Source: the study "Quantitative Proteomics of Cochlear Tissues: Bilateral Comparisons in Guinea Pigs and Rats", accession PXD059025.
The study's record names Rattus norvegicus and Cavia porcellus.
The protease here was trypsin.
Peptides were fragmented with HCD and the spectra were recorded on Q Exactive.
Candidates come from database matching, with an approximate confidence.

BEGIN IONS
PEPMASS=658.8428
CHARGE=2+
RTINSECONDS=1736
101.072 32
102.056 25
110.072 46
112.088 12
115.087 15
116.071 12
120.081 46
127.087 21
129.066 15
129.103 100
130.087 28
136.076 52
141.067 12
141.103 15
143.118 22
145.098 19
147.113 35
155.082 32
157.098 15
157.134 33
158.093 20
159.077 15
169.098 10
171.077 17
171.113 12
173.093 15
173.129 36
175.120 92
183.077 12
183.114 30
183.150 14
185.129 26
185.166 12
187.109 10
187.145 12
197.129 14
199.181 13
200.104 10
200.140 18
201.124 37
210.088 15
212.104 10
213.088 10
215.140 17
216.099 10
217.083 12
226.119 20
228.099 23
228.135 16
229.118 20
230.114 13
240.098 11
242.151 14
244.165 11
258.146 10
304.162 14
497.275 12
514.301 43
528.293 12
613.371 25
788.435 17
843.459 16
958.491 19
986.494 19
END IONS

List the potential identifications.
1) GTSLDTEVPLER | 0.99

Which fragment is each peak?
mz,ion
175.120,y_1
514.301,y_4
102.056,Imm-E
613.371,y_5
228.099,b_3-H2O
158.093,y_1-NH3
958.491,y_8
843.459,y_7
159.077,b_2
304.162,y_2
112.088,Imm-R-NH3
141.067,b_2-H2O
497.275,y_4-NH3

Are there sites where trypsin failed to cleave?
Zero missed sites.